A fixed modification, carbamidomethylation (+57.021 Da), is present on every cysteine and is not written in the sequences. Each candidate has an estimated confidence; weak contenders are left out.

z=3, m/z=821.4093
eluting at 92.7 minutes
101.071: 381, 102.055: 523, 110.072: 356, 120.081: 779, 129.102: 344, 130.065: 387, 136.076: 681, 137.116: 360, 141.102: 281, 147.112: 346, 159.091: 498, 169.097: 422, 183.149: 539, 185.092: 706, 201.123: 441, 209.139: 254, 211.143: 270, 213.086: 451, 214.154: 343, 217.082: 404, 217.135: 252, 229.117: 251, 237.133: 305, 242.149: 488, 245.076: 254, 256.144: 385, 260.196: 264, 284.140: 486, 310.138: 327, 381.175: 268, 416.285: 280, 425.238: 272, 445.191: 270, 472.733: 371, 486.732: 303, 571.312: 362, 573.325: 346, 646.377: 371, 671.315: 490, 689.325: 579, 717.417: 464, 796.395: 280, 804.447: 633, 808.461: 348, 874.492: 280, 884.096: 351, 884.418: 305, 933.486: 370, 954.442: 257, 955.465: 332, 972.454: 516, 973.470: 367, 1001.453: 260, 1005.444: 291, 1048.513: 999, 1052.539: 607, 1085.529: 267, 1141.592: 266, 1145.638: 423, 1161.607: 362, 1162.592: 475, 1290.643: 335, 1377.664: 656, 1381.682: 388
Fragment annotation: {"y10+": 1048.513, "y13+": 1377.664, "y8+": 804.447, "b6+": 689.325, "immonium E": 102.055, "b8+": 972.454, "immonium W": 159.091, "b6-H2O+": 671.315, "b2+": 242.149, "y7+": 717.417, "a1+": 101.071, "y6+": 646.377, "y9+": 933.486, "y11+": 1161.607, "y1+": 147.112, "y1-H2O+": 129.102, "a2+": 214.154, "y12+": 1290.643, "y4+": 416.285, "b4-NH3+": 425.238, "SELD internal": 445.191, "b9+": 1085.529, "y2+": 260.196, "b8-H2O+": 954.442}
Top hit: QLISSCPWLSELDESATEGVIK
Match confidence: confident
Mods: only the fixed ones | Chemical formula: C107H172N26O38S | Mass error: +0.6 ppm | Matched intensity: 40% | Order not fixed by the main ion series: Q1-L2, I3-C6, P7-W8, T17-E18, G19-V20

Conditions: The biological material was derived from Homo sapiens. Sample conditions: extract: whole proteome; method: triplex SILAC (light/medium/heavy), basic reversed-phase fractionation, Q Exactive; silac mix: light lenalidomide 1 uM, medium lenalidomide 10 uM, heavy DMSO; fraction: 08. Protein digestion was performed with trypsin. The fragments were produced by HCD.